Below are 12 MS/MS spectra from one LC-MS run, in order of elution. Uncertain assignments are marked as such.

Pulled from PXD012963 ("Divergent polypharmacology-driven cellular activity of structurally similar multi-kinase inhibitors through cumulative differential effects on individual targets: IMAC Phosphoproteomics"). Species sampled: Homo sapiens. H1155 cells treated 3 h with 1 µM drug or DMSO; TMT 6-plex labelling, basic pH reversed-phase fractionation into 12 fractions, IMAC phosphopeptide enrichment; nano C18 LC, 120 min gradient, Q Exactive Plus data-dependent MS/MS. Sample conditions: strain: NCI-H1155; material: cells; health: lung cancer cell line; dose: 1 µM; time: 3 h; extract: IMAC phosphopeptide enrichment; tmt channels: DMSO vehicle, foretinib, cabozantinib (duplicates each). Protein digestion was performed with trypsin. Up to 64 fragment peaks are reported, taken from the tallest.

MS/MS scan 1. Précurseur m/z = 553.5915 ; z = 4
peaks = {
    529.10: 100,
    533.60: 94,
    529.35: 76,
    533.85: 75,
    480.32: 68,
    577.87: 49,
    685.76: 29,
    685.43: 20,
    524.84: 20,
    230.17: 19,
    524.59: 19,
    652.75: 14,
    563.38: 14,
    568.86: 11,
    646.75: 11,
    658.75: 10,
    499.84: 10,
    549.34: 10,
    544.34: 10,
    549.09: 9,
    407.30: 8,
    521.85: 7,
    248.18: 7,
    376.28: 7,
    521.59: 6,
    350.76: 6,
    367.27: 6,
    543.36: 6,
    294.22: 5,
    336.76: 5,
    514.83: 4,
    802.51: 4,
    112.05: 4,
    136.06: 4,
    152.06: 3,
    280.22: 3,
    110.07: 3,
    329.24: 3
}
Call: (tmt)-K(tmt)ILGQSS(ph)PEK(tmt)K(tmt) (prob. 98%)
Formula: C85[13C]16H176N19[15N]4O28P
Calculated mass: 2210.3211 Da
Protein: AT-rich interactive domain-containing protein 4A (ARID4A, P29374)
Protein positions: 858-868
Taxon: Homo sapiens
Measured neutral mass: 2210.337 Da
Marked peaks: 376.28 is y(1); 367.27 is y(2)(2+); 480.32 is y(4)(2+); 294.22 is b(1)(2+); 350.76 is b(2)(2+); 407.30 is b(3)(2+); 499.84 is b(5)(2+); 543.36 is b(6)(2+); 514.83 is y(5)-H3PO4(2+); 577.87 is b(7)-H3PO4(2+); 529.10 is precursor-H3PO4(4+); 549.09 is precursor-H2O(4+); 230.17 is cleaved tag; 529.35 is precursor-H3PO4(4+) 13C; 549.34 is precursor-H2O(4+) 13C

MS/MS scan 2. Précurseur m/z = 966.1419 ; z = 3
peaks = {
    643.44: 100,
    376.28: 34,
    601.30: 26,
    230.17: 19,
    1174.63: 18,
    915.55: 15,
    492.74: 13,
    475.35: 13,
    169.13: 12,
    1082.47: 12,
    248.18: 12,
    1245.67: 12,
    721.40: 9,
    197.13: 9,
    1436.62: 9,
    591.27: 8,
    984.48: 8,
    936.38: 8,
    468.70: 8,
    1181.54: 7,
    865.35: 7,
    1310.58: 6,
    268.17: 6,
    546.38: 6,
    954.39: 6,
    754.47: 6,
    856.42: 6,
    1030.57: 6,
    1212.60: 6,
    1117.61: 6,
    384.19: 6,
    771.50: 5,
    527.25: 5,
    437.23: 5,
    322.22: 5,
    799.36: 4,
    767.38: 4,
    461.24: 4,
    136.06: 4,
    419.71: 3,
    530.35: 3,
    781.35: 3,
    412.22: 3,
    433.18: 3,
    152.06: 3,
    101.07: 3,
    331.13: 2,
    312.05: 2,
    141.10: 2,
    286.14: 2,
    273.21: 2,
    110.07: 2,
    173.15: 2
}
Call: [+229.1629]-AC[+58.0055]ASPSAQVEGS[+79.9663]PVAGSDGSQPAVK[+229.1629] (prob. 45%); [+229.1629]-AC[+58.0055]AS[+79.9663]PSAQVEGSPVAGSDGSQPAVK[+229.1629] (prob. 35%); [+229.1629]-AC[+58.0055]ASPS[+79.9663]AQVEGSPVAGSDGSQPAVK[+229.1629] (prob. 10%)
Protein: Leucine-rich repeat and WD repeat-containing protein 1 (LRWD1, Q9UFC0)
Protein positions: 248-272
Taxon: Homo sapiens
Measured neutral mass: 2895.404 Da
Marked peaks for the first candidate: 376.28 is y(1); 475.35 is y(2); 546.38 is y(3); 643.44 is y(4); 322.22 is y(4)(2+); 771.50 is y(5); 915.55 is y(7); 1030.57 is y(8); 1117.61 is y(9); 1174.63 is y(10); 1245.67 is y(11); 721.40 is y(13)(2+); 754.47 is y(5)-NH3; 273.21 is a(1); 169.13 is internal PV-CO; 197.13 is internal PV; 268.17 is internal PVA; 286.14 is internal VEG; 331.13 is internal AGSD; 384.19 is internal PSAQ; 412.22 is internal PVAGS; 527.25 is internal PVAGSD; 101.07 is immonium Q; 230.17 is cleaved tag

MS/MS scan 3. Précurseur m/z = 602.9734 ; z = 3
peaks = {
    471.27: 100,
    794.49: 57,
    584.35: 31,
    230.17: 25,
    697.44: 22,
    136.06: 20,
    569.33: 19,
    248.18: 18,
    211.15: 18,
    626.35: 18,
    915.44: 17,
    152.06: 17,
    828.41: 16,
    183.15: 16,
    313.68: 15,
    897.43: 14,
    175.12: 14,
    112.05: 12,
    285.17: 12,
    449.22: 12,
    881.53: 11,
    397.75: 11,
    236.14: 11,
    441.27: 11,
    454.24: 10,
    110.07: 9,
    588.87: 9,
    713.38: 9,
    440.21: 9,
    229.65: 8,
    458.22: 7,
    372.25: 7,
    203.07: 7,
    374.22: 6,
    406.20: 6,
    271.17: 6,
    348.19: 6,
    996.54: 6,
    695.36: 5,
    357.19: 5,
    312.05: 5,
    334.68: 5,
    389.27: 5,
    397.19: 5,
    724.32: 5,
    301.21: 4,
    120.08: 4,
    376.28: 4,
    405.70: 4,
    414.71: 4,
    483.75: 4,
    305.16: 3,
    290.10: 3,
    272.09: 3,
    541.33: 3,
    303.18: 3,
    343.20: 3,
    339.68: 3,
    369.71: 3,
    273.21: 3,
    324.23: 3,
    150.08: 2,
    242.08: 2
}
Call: (tmt)-AAS(ph)QGSDSPLLPAQR (prob. 99%)
Formula: C70[13C]4H125N21[15N]O28P
Calculated mass: 1805.8876 Da
Protein: SH3 and PX domain-containing protein 2A (SH3PXD2A, Q5TCZ1)
Protein positions: 1036-1050
Taxon: Homo sapiens
Measured neutral mass: 1805.898 Da
Marked peaks: 175.12 is y(1); 303.18 is y(2); 374.22 is y(3); 471.27 is y(4); 236.14 is y(4)(2+); 584.35 is y(5); 697.44 is y(6); 794.49 is y(7); 397.75 is y(7)(2+); 881.53 is y(8); 441.27 is y(8)(2+); 996.54 is y(9); 301.21 is b(1); 372.25 is b(2); 724.32 is b(5); 285.17 is y(2)-H2O; 357.19 is y(3)-NH3; 454.24 is y(4)-NH3; 569.33 is b(4)-H3PO4; 626.35 is b(5)-H3PO4; 713.38 is b(6)-H3PO4; 828.41 is b(7)-H3PO4; 915.44 is b(8)-H3PO4; 273.21 is a(1); 183.15 is internal PL-CO; 203.07 is internal SD; 211.15 is internal PL; 272.09 is internal SDS-H2O; 290.10 is internal SDS; 324.23 is internal PLL; 230.17 is cleaved tag

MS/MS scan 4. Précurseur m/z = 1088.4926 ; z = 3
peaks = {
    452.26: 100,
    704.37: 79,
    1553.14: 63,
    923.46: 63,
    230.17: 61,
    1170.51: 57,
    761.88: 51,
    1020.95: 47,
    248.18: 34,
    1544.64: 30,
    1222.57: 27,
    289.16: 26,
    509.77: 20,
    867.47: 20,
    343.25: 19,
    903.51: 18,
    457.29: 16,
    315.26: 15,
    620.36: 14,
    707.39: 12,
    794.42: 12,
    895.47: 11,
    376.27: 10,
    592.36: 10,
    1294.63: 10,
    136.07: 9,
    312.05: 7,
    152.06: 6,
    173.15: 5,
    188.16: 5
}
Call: [+229.1629]-INYSSEPSDC[+58.0055]NEDDLFEDK[+229.1629]QENR (prob. 90%)
Protein: Fanconi anemia group B protein (FANCB, Q8NB91)
Protein positions: 365-387
Taxon: Homo sapiens
Measured neutral mass: 3262.456 Da
Marked peaks: 289.16 is y(2); 903.51 is y(5); 452.26 is y(5)(2+); 509.77 is y(6)(2+); 704.37 is y(9)(2+); 761.88 is y(10)(2+); 343.25 is b(1); 457.29 is b(2); 620.36 is b(3); 707.39 is b(4); 794.42 is b(5); 923.46 is b(6); 1222.57 is b(9); 315.26 is a(1); 592.36 is a(3); 895.47 is a(6); 230.17 is cleaved tag

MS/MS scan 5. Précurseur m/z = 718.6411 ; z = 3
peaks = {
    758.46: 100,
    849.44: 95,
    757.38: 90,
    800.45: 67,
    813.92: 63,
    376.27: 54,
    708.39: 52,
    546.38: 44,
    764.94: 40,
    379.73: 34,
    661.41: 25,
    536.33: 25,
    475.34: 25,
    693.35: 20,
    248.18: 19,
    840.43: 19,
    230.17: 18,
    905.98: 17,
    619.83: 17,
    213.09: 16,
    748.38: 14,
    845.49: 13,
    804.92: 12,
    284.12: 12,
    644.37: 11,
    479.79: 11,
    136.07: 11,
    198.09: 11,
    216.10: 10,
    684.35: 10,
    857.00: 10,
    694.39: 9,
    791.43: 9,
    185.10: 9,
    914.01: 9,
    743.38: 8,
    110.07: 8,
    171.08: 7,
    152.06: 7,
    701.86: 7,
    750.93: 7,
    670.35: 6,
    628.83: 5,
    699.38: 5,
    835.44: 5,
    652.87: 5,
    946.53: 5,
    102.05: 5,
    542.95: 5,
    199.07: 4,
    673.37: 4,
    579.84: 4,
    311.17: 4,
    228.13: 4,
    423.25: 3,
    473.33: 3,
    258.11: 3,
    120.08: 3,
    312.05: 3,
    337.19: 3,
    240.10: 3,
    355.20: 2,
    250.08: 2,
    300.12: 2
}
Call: [+229.1629]-DVEPSC[+58.0055]S[+79.9663]GS[+79.9663]SLGPDK[+229.1629] (prob. 55%); [+229.1629]-DVEPS[+79.9663]C[+58.0055]S[+79.9663]GSSLGPDK[+229.1629] (prob. 20%); [+229.1629]-DVEPS[+79.9663]C[+58.0055]SGS[+79.9663]SLGPDK[+229.1629] (prob. 5%)
Protein: Peroxynitrite isomerase THAP4 (THAP4, Q8WY91)
Protein positions: 264-278
Taxon: Homo sapiens
Measured neutral mass: 2152.901 Da
Marked peaks for the first candidate: 376.27 is y(1); 758.46 is y(5); 379.73 is y(5)(2+); 845.49 is y(6); 423.25 is y(6)(2+); 670.35 is b(4); 757.38 is b(5); 355.20 is internal SLGP; 102.05 is immonium E; 230.17 is cleaved tag

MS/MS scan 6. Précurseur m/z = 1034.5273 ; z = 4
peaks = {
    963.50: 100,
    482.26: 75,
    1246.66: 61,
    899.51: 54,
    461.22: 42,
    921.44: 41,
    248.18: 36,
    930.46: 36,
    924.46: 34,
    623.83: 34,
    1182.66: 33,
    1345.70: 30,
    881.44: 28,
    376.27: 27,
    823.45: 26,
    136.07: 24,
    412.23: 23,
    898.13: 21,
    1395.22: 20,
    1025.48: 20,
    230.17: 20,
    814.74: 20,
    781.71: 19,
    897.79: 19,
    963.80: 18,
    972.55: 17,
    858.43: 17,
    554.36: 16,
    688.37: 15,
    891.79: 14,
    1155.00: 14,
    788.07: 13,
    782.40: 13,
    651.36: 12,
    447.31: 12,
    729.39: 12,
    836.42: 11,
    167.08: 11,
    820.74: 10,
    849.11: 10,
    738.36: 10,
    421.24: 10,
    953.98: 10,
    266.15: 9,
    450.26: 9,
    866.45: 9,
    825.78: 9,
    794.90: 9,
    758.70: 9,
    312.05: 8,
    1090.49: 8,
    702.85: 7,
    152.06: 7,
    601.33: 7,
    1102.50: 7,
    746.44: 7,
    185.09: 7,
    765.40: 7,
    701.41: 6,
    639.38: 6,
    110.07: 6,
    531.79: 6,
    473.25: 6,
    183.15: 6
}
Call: [+229.1629]-RVS[+79.9663]GPDPK[+229.1629]PGSNC[+58.0055]SPAQSVLSEVPSVPTNGM[+15.9949]AK[+229.1629] (prob. 90%)
Protein: Ubiquitin-like modifier-activating enzyme 1 (UBA1, P22314)
Protein positions: 11-43
Taxon: Homo sapiens
Measured neutral mass: 4134.080 Da
Marked peaks: 376.27 is y(1); 447.31 is y(2); 651.36 is y(4); 765.40 is y(5); 866.45 is y(6); 963.50 is y(7); 482.26 is y(7)(2+); 531.79 is y(8)(2+); 1246.66 is y(10); 623.83 is y(10)(2+); 921.44 is b(6); 461.22 is b(6)(2+); 688.37 is b(8)(2+); 963.80 is b(23)(3+); 701.41 is y(5)-CH4SO; 899.51 is y(7)-CH4SO; 450.26 is y(7)-CH4SO(2+); 473.25 is y(7)-H2O(2+); 1182.66 is y(10)-CH4SO; 554.36 is b(3)-H3PO4; 823.45 is b(6)-H3PO4; 412.23 is b(6)-H3PO4(2+); 639.38 is b(8)-H3PO4(2+); 167.08 is internal SP-H2O; 185.09 is internal SP; 230.17 is cleaved tag

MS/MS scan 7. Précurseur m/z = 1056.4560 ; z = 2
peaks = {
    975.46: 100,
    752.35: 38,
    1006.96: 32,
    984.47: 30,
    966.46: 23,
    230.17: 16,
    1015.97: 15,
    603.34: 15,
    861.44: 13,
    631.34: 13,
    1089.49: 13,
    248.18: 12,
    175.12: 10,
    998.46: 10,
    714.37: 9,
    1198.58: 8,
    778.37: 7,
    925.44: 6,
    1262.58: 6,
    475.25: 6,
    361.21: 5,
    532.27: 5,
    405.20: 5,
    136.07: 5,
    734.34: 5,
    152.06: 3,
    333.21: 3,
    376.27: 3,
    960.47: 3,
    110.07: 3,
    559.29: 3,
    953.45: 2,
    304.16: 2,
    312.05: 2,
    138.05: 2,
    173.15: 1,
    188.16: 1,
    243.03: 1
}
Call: (tmt)-MNGVM(ox)FPGNS(ph)PSYTER (prob. 98%)
Formula: C84[13C]4H136N22[15N]O31PS2
Calculated mass: 2110.9056 Da
Protein: Serine/threonine-protein phosphatase 4 regulatory subunit 2 (PPP4R2, Q9NY27)
Protein positions: 150-165
Taxon: Homo sapiens
Measured neutral mass: 2110.897 Da
Marked peaks: 175.12 is y(1); 304.16 is y(2); 405.20 is y(3); 752.35 is y(6); 361.21 is b(1); 475.25 is b(2); 532.27 is b(3); 631.34 is b(4); 778.37 is b(5); 925.44 is b(6); 734.34 is y(6)-H2O; 1089.49 is y(10)-H3PO4; 714.37 is b(5)-CH4SO; 861.44 is b(6)-CH4SO; 1262.58 is b(10)-H3PO4; 333.21 is a(1); 603.34 is a(4); 230.17 is cleaved tag

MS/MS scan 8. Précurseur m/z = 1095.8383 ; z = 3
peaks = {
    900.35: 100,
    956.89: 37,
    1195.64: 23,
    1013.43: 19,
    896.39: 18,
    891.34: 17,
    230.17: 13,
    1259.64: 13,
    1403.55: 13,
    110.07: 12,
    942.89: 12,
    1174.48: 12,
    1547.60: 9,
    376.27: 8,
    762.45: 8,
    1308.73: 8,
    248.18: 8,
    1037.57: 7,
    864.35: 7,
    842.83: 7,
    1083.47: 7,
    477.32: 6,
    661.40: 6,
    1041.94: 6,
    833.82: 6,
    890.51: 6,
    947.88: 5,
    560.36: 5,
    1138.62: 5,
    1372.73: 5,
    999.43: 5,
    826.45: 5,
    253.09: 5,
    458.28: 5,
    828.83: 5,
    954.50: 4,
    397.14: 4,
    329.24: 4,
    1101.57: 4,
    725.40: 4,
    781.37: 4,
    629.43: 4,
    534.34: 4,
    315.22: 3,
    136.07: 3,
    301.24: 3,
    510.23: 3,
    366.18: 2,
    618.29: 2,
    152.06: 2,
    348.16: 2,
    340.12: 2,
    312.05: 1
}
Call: [+229.1629]-VEC[+58.0055]YDYDNDGSHDLIGTFQTTM[+15.9949]TK[+229.1629] (prob. 90%)
Protein: Copine-3 (CPNE3, O75131)
Protein positions: 212-235
Taxon: Homo sapiens
Measured neutral mass: 3284.493 Da
Marked peaks: 376.27 is y(1); 477.32 is y(2); 725.40 is y(4); 826.45 is y(5); 954.50 is y(6); 1101.57 is y(7); 1259.64 is y(9); 1372.73 is y(10); 329.24 is b(1); 458.28 is b(2); 560.36 is y(3)-CH4SO; 661.40 is y(4)-CH4SO; 762.45 is y(5)-CH4SO; 890.51 is y(6)-CH4SO; 1037.57 is y(7)-CH4SO; 1138.62 is y(8)-CH4SO; 1195.64 is y(9)-CH4SO; 1308.73 is y(10)-CH4SO; 301.24 is a(1); 110.07 is immonium H; 230.17 is cleaved tag

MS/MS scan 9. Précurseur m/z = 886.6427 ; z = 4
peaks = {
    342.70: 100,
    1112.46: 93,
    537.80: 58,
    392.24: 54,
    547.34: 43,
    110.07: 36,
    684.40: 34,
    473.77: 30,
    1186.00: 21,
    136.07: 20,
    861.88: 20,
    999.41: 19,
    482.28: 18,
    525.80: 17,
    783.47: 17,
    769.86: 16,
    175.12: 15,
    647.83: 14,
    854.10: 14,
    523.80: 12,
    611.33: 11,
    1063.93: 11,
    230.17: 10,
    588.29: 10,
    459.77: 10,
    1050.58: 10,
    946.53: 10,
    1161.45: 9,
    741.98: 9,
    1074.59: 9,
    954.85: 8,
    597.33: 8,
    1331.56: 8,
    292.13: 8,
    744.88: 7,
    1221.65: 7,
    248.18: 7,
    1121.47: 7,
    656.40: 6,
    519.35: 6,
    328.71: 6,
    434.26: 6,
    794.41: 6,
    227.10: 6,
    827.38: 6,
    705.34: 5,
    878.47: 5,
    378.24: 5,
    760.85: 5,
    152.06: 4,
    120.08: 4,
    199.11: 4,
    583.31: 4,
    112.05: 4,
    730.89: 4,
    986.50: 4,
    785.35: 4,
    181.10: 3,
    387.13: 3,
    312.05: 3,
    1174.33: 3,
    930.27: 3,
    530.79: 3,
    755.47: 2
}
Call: [+229.1629]-FGIHVYQFPEC[+58.0055]DS[+79.9663]DEDEDFK[+229.1629]QQDR (prob. 90%)
Protein: Septin-5 (SEPTIN5, Q99719)
Protein positions: 213-236
Taxon: Homo sapiens
Measured neutral mass: 3542.542 Da
Marked peaks: 175.12 is y(1); 1050.58 is y(6); 525.80 is y(6)(2+); 583.31 is y(7)(2+); 647.83 is y(8)(2+); 705.34 is y(9)(2+); 769.86 is y(10)(2+); 827.38 is y(11)(2+); 434.26 is b(2); 547.34 is b(3); 684.40 is b(4); 342.70 is b(4)(2+); 783.47 is b(5); 392.24 is b(5)(2+); 946.53 is b(6); 473.77 is b(6)(2+); 1074.59 is b(7); 537.80 is b(7)(2+); 1221.65 is b(8); 611.33 is b(8)(2+); 760.85 is y(10)-H2O(2+); 861.88 is y(12)-H3PO4(2+); 519.35 is a(3); 656.40 is a(4); 755.47 is a(5); 199.11 is internal PE-CO; 227.10 is internal PE; 292.13 is internal YQ; 110.07 is immonium H; 120.08 is immonium F; 230.17 is cleaved tag

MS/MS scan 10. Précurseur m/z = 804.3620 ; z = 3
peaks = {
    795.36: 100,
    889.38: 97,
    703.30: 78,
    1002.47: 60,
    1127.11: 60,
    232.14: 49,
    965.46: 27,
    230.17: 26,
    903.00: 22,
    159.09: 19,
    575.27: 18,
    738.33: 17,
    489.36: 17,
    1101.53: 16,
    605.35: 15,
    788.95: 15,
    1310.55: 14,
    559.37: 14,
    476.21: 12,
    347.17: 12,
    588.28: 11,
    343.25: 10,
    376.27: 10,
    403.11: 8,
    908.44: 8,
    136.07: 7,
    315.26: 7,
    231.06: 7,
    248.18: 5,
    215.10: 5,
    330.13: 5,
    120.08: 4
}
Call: (tmt)-QDDDWIVDDDGIGYVEDGR (prob. 99%)
Formula: C100[13C]4H152N25[15N]O40
Calculated mass: 2410.0764 Da
Protein: DNA polymerase alpha catalytic subunit (POLA1, P09884)
Protein positions: 74-92
Taxon: Homo sapiens
Measured neutral mass: 2410.064 Da
Marked peaks: 232.14 is y(2); 347.17 is y(3); 476.21 is y(4); 575.27 is y(5); 738.33 is y(6); 795.36 is y(7); 908.44 is y(8); 965.46 is y(9); 1310.55 is y(12); 588.28 is b(3); 703.30 is b(4); 889.38 is b(5); 1002.47 is b(6); 1101.53 is b(7); 231.06 is internal DD; 330.13 is internal VDD; 403.11 is internal DDDG; 136.07 is immonium Y; 159.09 is immonium W; 230.17 is cleaved tag

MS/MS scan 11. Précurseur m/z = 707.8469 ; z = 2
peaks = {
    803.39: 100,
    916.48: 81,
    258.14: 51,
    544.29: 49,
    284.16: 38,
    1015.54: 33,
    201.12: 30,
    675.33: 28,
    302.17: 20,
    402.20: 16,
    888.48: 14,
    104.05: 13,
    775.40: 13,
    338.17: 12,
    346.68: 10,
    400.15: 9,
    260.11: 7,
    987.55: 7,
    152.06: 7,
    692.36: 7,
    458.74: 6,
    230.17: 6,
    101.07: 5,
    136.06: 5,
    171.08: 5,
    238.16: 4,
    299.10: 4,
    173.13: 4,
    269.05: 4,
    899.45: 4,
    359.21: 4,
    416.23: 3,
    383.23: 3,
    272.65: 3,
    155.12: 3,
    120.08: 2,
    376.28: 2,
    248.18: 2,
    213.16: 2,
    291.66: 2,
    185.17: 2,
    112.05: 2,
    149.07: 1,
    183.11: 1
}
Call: (tmt)-EGQMQLVTS(ph)L (prob. 99%)
Formula: C54[13C]4H101N13[15N]O22PS
Calculated mass: 1413.6778 Da
Protein: Adhesion G protein-coupled receptor L2 (ADGRL2, O95490)
Protein positions: 1450-1459
Taxon: Homo sapiens
Measured neutral mass: 1413.679 Da
Marked peaks: 299.10 is y(2); 400.15 is y(3); 359.21 is b(1); 416.23 is b(2); 544.29 is b(3); 675.33 is b(4); 803.39 is b(5); 916.48 is b(6); 1015.54 is b(7); 201.12 is y(2)-H3PO4; 302.17 is y(3)-H3PO4; 899.45 is b(6)-NH3; 775.40 is a(5); 888.48 is a(6); 987.55 is a(7); 185.17 is internal LV-CO; 213.16 is internal LV; 260.11 is internal QM; 269.05 is internal TS(ph); 101.07 is immonium Q; 104.05 is immonium M; 230.17 is cleaved tag

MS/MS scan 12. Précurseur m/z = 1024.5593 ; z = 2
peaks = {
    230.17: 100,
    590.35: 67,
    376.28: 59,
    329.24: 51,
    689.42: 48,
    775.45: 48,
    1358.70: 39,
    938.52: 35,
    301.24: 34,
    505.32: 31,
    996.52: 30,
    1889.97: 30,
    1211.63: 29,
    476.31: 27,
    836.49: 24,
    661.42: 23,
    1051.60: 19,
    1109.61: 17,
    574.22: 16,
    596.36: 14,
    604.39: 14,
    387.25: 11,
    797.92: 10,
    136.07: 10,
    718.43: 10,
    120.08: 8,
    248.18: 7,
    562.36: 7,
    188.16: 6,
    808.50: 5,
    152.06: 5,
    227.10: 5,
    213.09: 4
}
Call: [+229.1629]-VFNVFC[+58.0055]LYGNVEK[+229.1629] (prob. 90%)
Protein: Heterogeneous nuclear ribonucleoprotein L (HNRNPL, P14866)
Protein positions: 399-411
Taxon: Homo sapiens
Measured neutral mass: 2047.104 Da
Marked peaks: 376.28 is y(1); 505.32 is y(2); 604.39 is y(3); 718.43 is y(4); 775.45 is y(5); 938.52 is y(6); 1051.60 is y(7); 329.24 is b(1); 476.31 is b(2); 590.35 is b(3); 689.42 is b(4); 836.49 is b(5); 301.24 is a(1); 562.36 is a(3); 661.42 is a(4); 120.08 is immonium F; 230.17 is cleaved tag